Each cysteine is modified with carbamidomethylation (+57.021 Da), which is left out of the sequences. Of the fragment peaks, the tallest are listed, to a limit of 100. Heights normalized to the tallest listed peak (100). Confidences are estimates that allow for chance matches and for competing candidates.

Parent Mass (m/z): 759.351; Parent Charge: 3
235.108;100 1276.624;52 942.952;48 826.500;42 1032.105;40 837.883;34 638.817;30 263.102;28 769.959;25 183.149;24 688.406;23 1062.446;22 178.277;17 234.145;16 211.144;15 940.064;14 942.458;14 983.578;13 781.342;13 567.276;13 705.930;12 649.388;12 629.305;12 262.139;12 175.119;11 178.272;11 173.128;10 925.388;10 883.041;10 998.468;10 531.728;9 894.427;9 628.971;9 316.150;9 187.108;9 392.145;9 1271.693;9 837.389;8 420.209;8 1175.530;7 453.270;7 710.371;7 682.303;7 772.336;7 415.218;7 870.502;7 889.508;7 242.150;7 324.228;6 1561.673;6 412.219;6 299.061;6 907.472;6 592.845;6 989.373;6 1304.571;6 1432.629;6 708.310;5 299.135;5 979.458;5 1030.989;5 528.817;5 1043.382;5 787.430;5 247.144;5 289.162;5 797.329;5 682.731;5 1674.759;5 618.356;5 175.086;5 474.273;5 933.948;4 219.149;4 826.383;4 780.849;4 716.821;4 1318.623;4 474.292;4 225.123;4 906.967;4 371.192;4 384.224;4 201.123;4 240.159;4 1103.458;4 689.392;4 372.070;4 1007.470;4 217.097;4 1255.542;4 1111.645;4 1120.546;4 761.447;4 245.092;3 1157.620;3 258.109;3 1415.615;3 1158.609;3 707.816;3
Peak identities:
m/z 234.15: y2
m/z 420.21: y4
m/z 567.28: y5
m/z 682.30: y6
m/z 797.33: y7
m/z 925.39: y8
m/z 1062.45: y9
m/z 531.73: y9(2+)
m/z 1175.53: y10
m/z 1304.57: y11
m/z 1432.63: y12
m/z 716.82: y12(2+)
m/z 1561.67: y13
m/z 781.34: y13(2+)
m/z 1674.76: y14
m/z 837.88: y14(2+)
m/z 894.43: y15(2+)
m/z 942.95: y16(2+)
m/z 628.97: y16(3+)
m/z 1007.47: y17(2+)
m/z 263.10: b2
m/z 392.15: b3
m/z 1415.62: y12-NH3
m/z 707.82: y12-H2O(2+)
m/z 708.31: y12-NH3(2+)
m/z 772.34: y13-H2O(2+)
m/z 933.95: y16-H2O(2+)
m/z 998.47: y17-H2O(2+)
m/z 245.09: b2-H2O
m/z 235.11: a2
m/z 324.23: int. PIL
m/z 371.19: int. LEQ
m/z 453.27: int. EPIL
m/z 710.37: int. PILEQQ[Deamidated]
m/z 629.31: y16(3+)+i
Best candidate: DFEPILEQQ[Deamidated]IHQDDFGESK
Confidence in the match: good, 90%
Other contenders: DFEPILEQ[Deamidated]QIHQDDFGESK, speculative, 5%
Modified residues: deamidation on Q9; Theoretical neutral mass: 2275.0281 Da; Share of listed intensity explained: 42%; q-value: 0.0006

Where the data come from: The sample was digested using trypsin. The experiment used Orbitrap Fusion Lumos as its mass spectrometer.